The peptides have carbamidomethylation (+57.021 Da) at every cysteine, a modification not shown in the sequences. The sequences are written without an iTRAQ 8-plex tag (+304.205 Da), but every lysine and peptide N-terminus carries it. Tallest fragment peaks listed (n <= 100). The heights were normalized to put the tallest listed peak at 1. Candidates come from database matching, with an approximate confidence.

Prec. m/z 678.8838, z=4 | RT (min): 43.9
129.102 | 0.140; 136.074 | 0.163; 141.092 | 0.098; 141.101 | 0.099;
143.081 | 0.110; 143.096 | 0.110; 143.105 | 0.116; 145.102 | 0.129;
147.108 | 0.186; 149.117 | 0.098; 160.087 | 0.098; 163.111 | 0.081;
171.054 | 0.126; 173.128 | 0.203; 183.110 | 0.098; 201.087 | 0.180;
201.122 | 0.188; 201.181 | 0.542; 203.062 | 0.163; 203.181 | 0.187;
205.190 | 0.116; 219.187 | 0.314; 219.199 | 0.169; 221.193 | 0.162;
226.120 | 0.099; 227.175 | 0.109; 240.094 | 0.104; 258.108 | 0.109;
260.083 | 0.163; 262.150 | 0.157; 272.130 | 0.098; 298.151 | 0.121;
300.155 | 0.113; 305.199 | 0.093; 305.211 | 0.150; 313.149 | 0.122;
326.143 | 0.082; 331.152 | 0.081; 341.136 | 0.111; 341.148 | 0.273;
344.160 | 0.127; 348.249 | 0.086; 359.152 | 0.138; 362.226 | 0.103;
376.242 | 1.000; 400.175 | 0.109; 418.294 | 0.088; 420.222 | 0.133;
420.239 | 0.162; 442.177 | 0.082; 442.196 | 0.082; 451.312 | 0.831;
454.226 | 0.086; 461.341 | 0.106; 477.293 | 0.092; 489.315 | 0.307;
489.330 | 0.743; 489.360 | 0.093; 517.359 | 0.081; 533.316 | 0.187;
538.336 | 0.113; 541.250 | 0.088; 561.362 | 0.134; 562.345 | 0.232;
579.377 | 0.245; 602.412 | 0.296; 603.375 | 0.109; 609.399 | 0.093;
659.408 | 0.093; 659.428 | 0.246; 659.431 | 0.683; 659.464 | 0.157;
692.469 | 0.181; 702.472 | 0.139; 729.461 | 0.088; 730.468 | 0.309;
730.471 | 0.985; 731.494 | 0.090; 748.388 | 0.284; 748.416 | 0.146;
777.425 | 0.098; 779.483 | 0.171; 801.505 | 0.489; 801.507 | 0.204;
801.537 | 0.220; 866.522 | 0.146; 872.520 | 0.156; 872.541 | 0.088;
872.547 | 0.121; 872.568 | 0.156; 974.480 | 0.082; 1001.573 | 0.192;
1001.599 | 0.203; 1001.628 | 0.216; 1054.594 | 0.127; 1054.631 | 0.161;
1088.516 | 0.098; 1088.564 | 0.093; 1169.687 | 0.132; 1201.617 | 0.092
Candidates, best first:
* AILGAAAEVSLSDGVSTSSLQK - 99%
Elemental formula: C103[13C]14H202N30[15N]2O40 | Calculated monoisotopic mass: 2711.5166 Da | Mass error: -3.9 ppm | Intensity explained: 39% | Backbone bonds with an ion: 14 of 21 | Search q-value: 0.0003 | Order not shown by the fragments: V9-V15, S16-T17
Peak assignments: 451.312 (y(1)), 579.377 (y(2)), 692.469 (y(3)), 779.483 (y(4)), 866.522 (y(5)), 1054.594 (y(7)), 376.242 (b(1)), 489.330 (b(2)), 602.412 (b(3)), 659.431 (b(4)), 730.471 (b(5)), 801.507 (b(6)), 872.547 (b(7)), 1001.599 (b(8)), 561.362 (y(2)-18), 562.345 (y(2)-17), 1169.687 (b(10)-18), 348.249 (a(1)), 461.341 (a(2)), 702.472 (a(5)), 300.155 (int(AEV)), 359.152 (int(SDGV)), 305.211 (tag ion)

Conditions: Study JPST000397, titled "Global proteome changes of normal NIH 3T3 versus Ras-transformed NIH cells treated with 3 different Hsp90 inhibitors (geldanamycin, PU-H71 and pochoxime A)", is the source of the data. The sample is from Mus musculus. An isogenic pair of normal and Ras-transformed NIH-3T3 mouse fibroblasts was used to test how three chemically different Hsp90 inhibitors (geldanamycin, PU-H71, pochoxime A) change the proteome, and whether transformed cells are more sensitive. Cells were treated at IC25 doses or with DMSO for 24 h, and the eight conditions were multiplexed with iTRAQ 8-plex in three biological experiments, each fractionated before LC-MS/MS. Conditions of this sample: material: cultured fibroblast cells; time: 24 h treatment; medium: DMEM with 10% fetal bovine serum; mixed in run: normal NIH-3T3 and Ras-transformed NIH-3T3 cells treated with vehicle (DMSO), geldanamycin, PU-H71 or pochoxime A. Digestion protease: trypsin. These spectra were measured on TripleTOF 5600.